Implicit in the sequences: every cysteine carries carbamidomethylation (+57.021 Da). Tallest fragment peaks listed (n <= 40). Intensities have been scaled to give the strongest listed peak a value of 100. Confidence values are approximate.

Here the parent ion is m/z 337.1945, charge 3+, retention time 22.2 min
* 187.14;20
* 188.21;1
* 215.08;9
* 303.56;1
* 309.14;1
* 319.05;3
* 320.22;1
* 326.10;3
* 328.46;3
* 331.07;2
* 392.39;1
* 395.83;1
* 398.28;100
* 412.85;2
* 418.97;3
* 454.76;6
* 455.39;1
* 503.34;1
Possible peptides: {"TIYEISKR": "near certain, 99%"}
Mods: none; Precursor mass error: +1.3 ppm; Intensity explained: 85%; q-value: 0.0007; Taxon: Staphylococcus aureus; Neutral mass: 1008.562 Da; Residues the ladder does not order: Y3-R8
Fragment annotation:
a2: 187.14
b2: 215.08
y6(2+): 398.28
y7(2+): 454.76

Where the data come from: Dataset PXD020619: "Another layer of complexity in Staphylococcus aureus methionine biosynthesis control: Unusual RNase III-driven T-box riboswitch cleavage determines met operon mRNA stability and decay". Species of origin: Staphylococcus aureus subsp. aureus str. Newman. Conditions of this sample: strain: Newman; material: cells; medium: chemically defined medium without methionine; treatment: methionine addition after methionine deprivation; dose: 10 mM methionine; time: 240 min after methionine addition; method: Orbitrap Elite, label-free. Peptides were produced with trypsin as the protease. Method used for fragmentation: CID. Fragment masses are of low resolution, good to about 0.5 m/z.